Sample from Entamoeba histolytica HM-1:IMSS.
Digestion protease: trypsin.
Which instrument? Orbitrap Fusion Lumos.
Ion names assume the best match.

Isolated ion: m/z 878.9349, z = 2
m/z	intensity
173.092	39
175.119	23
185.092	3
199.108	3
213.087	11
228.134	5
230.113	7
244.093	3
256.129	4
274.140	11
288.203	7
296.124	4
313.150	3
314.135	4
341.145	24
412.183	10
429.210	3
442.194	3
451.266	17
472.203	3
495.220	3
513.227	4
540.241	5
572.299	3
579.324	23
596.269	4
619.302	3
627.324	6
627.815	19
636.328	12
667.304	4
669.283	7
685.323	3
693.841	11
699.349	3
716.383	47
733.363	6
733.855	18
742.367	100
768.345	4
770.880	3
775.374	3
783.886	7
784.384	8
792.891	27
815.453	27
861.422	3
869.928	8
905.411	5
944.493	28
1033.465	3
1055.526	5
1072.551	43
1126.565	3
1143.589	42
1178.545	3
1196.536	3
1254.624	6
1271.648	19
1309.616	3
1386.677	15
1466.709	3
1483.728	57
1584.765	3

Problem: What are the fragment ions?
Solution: 175.119 [y1 +R]; 288.203 [y2 +I]; 451.266 [y3 +Y]; 579.324 [y4 +Q]; 716.383 [y5 +H]; 815.453 [y6 +V]; 944.493 [y7 +E]; 1072.551 [y8 +Q]; 1143.589 [y9 +A]; 572.299 [y9(2+)]; 1271.648 [y10 +Q]; 636.328 [y10(2+)]; 1386.677 [y11 +D]; 693.841 [y11(2+)]; 1483.728 [y12 +P]; 742.367 [y12(2+)]; 1584.765 [y13 +T]; 792.891 [y13(2+)]; 173.092 [b2 +TA]; 274.140 [b3 +T]; 1178.545 [b11]; 1055.526 [y8-NH3]; 1126.565 [y9-NH3]; 1254.624 [y10-NH3]; 627.324 [y10-H2O(2+)]; 627.815 [y10-NH3(2+)]; 1466.709 [y12-NH3]; 733.363 [y12-H2O(2+)]; 733.855 [y12-NH3(2+)]; 783.886 [y13-H2O(2+)]; 784.384 [y13-NH3(2+)]; 256.129 [b3-H2O]; 596.269 [b6-H2O]; 667.304 [b7-H2O]; 869.928 [precursor-H2O(2+)]; 185.092 [internal-PD-CO]; 199.108 [internal-TP]; 213.087 [internal-PD]; 244.093 [internal-DQ]; 296.124 [internal-TPD-H2O]; 314.135 [internal-TPD]; 341.145 [internal-PDQ]; 412.183 [internal-PDQA]; 442.194 [internal-TPDQ]; 540.241 [internal-PDQAQ]; 669.283 [internal-PDQAQE]

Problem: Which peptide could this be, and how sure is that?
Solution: {"TATPDQAQEVHQYIR": "99%"}

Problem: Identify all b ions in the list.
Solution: b2, b3 and b11.

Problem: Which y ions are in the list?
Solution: y1, y2, y3, y4, y5, y6, y7, y8, y9, y10, y11, y12 and y13.

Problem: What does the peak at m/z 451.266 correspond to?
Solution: The peak at m/z 451.266 is y3: the last 3 residues (YIR), charge 1+.